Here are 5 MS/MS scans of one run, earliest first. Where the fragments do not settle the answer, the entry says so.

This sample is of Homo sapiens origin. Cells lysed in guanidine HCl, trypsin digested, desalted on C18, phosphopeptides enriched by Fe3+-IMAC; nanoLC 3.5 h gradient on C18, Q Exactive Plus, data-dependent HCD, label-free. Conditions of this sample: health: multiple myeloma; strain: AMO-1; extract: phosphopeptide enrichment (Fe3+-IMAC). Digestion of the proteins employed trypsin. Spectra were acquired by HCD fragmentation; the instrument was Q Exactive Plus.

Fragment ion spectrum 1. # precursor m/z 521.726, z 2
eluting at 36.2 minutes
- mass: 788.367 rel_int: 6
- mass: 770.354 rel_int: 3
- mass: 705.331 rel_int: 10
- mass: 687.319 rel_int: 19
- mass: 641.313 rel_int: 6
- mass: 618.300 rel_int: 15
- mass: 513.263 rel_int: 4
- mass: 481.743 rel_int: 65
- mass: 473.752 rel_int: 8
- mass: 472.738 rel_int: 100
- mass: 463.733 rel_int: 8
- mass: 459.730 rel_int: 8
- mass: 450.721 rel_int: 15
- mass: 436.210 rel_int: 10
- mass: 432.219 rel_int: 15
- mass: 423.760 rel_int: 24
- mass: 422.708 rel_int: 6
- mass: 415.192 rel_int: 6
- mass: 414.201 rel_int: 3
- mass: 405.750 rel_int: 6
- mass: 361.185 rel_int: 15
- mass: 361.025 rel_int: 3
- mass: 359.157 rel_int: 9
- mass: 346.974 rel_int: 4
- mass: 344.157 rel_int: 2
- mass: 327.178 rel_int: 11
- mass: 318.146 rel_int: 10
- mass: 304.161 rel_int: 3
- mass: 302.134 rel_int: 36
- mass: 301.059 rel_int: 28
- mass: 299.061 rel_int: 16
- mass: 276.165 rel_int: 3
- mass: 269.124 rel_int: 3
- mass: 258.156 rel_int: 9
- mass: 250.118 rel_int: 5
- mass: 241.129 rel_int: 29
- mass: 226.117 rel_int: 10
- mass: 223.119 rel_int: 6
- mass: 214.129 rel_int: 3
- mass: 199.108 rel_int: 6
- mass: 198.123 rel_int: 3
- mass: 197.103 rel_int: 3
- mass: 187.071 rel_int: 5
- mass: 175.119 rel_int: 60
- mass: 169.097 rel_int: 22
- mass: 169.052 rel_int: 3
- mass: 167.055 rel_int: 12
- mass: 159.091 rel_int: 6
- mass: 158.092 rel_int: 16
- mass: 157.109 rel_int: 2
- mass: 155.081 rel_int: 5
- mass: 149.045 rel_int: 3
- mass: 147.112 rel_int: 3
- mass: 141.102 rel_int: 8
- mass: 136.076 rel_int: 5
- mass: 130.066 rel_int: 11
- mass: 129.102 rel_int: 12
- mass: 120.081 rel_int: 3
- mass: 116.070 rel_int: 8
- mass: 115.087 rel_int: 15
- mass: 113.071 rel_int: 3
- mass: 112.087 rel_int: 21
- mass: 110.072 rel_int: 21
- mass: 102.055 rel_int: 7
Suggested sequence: TRS[Phospho]WAGER (0.98)
Chemical formula: C40H64N15O16P | Taxon: Homo sapiens
Marked peaks: 102.055 immonium E; 112.087 immonium R-NH3; 157.109 y1-H2O; 158.092 y1-NH3; 159.091 immonium W; 175.119 y1; 241.129 b2-NH3; 258.156 b2; 304.161 y2; 327.178 b3-H3PO4; 344.157 y3-NH3; 361.185 y3; 415.192 y4-NH3; 432.219 y4; 472.738 precursor-H3PO4++; 618.300 y5; 641.313 b6-H3PO4; 687.319 y6-H3PO4; 770.354 b7-H3PO4

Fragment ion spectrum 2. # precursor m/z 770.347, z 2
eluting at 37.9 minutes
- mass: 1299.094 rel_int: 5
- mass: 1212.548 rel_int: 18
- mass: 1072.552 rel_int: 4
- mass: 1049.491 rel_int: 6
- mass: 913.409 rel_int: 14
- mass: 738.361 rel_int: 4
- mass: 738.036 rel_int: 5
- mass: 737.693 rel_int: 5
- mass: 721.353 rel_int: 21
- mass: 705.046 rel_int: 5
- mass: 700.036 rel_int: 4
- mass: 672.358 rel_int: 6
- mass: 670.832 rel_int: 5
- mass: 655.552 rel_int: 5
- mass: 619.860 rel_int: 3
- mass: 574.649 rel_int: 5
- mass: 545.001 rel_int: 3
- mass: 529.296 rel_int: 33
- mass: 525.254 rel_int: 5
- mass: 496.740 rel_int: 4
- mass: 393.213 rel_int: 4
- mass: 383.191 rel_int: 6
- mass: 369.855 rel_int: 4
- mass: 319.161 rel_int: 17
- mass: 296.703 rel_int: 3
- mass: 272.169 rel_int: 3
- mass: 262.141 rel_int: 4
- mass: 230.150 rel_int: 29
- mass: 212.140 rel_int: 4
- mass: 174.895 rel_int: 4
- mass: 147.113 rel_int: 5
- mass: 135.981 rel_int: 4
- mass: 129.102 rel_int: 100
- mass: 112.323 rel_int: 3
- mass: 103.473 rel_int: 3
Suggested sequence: TKYGS[Phospho]QEHPIGDK (0.99)
Chemical formula: C63H99N18O25P | Taxon: Homo sapiens
Marked peaks: 129.102 y1-H2O; 147.113 y1; 212.140 b2-H2O; 230.150 b2; 262.141 y2; 319.161 y3; 383.191 int PIGD; 393.213 b3; 496.740 y9-H3PO4++; 525.254 y10-H3PO4++; 529.296 y5; 670.832 y12-H3PO4++; 721.353 precursor-H3PO4++; 913.409 b8-H3PO4; 1049.491 y10-H3PO4

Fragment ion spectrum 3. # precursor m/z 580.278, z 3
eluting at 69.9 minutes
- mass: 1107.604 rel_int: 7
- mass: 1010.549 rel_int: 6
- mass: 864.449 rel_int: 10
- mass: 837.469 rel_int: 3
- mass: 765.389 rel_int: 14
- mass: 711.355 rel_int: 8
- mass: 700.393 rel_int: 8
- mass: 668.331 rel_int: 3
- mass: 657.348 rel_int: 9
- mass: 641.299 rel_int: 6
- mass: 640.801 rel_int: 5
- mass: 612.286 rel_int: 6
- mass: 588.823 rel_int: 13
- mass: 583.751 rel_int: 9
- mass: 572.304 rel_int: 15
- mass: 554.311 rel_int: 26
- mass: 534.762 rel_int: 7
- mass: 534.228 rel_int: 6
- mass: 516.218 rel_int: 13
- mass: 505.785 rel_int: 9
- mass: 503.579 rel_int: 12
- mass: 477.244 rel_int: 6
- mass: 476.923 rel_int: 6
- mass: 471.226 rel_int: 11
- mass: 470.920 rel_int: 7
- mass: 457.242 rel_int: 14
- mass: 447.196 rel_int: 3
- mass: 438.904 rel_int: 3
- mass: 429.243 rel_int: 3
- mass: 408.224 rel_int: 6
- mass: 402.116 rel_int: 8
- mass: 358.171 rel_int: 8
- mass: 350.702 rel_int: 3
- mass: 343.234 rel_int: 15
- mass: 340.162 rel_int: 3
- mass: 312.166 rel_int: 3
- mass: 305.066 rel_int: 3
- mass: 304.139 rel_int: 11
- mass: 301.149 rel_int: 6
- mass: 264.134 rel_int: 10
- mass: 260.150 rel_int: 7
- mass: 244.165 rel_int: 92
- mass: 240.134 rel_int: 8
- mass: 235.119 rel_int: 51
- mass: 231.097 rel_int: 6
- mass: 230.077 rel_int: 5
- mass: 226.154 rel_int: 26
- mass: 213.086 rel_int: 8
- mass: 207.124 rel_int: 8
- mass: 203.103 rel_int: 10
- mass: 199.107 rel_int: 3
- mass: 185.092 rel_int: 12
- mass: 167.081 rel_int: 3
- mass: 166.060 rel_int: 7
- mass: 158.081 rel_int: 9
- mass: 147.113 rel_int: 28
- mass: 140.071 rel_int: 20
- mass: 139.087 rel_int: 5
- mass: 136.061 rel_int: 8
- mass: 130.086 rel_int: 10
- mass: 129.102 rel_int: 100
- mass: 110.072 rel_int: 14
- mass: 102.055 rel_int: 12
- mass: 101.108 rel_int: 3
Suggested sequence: ETPHS[Phospho]PPGGVKGGDVPK (0.99)
Chemical formula: C72H116N21O27P | Taxon: Homo sapiens
Marked peaks: 101.108 immonium K; 102.055 a1; 110.072 immonium H; 129.102 y1-H2O; 130.086 y1-NH3; 147.113 y1; 203.103 a2; 213.086 b2-H2O; 226.154 y2-H2O; 230.077 int GGD; 231.097 b2; 244.165 y2; 343.234 y3; 350.702 y7++; 358.171 int KGGD; 402.116 int PHS[Phospho]; 408.224 int PPGGV; 447.196 b4-H2O; 471.226 b10-H3PO4++; 503.579 y15+++; 505.785 y11++; 534.228 b5-H3PO4; 554.311 y12++; 572.304 y6; 588.823 y13-H3PO4++; 657.348 y14-H3PO4++; 700.393 y7; 1107.604 y12

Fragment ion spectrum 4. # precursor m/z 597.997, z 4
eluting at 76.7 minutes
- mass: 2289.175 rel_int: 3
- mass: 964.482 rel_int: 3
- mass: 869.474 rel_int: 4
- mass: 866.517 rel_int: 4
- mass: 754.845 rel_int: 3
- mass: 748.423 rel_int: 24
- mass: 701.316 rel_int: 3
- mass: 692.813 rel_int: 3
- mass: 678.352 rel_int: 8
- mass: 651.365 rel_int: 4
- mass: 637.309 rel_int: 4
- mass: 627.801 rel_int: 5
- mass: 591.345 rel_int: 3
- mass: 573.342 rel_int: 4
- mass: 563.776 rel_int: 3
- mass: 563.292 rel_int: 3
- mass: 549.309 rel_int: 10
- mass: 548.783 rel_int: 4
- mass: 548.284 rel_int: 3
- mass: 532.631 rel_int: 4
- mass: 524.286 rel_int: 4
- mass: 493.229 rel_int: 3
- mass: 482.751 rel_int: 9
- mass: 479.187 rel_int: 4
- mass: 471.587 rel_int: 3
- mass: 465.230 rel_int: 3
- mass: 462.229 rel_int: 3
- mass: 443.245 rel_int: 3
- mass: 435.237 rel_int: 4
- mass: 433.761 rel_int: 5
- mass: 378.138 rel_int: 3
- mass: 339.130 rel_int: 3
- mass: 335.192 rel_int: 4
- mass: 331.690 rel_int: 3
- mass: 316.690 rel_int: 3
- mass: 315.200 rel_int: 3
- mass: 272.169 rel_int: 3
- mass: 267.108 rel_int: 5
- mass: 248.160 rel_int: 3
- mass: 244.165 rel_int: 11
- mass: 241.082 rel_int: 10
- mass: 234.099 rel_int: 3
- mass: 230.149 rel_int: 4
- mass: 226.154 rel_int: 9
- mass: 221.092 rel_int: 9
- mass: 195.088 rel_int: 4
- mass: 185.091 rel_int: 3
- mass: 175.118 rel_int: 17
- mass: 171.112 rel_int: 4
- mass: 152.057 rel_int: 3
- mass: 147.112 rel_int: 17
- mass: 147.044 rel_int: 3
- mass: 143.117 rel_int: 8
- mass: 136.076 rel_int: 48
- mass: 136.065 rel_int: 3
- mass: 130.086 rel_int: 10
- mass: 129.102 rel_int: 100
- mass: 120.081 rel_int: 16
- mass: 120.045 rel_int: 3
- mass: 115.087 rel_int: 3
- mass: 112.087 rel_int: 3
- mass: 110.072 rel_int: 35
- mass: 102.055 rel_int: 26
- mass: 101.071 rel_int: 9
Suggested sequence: YGLQDS[Phospho]DEEEEEHPSKTSTK (0.90)
Chemical formula: C95H146N25O45P | Taxon: Homo sapiens
Marked peaks: 101.071 immonium Q; 102.055 immonium E; 110.072 immonium H; 129.102 y1-H2O; 130.086 y1-NH3; 136.076 immonium Y; 147.112 y1; 221.092 b2; 230.149 y2-H2O; 248.160 y2; 335.192 y3; 443.245 y8++; 462.229 b4; 563.776 y10-NH3++; 627.801 y11-H2O++; 651.365 y6; 692.813 y12-NH3++; 748.423 y7

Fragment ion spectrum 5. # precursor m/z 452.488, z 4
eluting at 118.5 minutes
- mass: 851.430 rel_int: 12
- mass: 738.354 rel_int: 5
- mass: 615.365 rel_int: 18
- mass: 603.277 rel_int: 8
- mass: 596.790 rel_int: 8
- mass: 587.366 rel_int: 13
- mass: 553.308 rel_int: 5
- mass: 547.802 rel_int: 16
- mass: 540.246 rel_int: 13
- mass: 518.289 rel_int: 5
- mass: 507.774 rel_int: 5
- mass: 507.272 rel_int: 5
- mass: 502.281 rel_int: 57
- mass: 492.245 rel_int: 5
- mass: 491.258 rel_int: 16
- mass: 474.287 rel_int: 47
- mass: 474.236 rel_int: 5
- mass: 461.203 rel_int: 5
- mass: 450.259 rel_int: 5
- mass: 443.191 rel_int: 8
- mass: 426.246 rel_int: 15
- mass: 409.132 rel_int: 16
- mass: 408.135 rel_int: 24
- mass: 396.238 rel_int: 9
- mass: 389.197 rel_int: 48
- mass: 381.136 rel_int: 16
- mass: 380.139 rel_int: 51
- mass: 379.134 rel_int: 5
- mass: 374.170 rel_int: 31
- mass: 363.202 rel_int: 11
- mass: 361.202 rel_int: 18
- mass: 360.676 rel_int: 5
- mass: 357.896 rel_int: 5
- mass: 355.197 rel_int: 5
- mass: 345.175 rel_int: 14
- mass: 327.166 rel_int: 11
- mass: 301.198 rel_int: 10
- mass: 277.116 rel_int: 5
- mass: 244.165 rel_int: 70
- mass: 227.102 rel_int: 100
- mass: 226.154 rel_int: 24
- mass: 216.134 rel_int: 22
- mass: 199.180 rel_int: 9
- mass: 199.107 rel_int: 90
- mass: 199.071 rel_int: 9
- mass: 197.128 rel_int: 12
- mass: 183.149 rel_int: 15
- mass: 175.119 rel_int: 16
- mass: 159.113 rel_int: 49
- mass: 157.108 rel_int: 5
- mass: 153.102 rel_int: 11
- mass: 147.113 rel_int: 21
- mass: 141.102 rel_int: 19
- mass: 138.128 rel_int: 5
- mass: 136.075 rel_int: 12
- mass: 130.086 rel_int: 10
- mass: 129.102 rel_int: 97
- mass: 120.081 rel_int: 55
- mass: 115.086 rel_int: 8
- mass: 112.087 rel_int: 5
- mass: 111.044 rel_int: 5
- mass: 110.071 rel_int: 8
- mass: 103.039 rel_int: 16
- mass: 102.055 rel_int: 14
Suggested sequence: RTMLLLSRS[Phospho]PEAQPK (0.80); or RTMLLLS[Phospho]RSPEAQPK (0.10)
Taxon: Homo sapiens
Marked peaks under the best match: 102.055 immonium E; 112.087 immonium R-NH3; 129.102 y1-H2O; 130.086 y1-NH3; 147.113 y1; 226.154 y2-H2O; 244.165 y2; 355.197 y3-NH3; 361.202 a3; 389.197 b3; 474.287 a4; 491.258 y9-H3PO4++; 502.281 b4; 540.246 y9++; 547.802 y10-H3PO4++; 587.366 a5; 596.790 y10++; 615.365 b5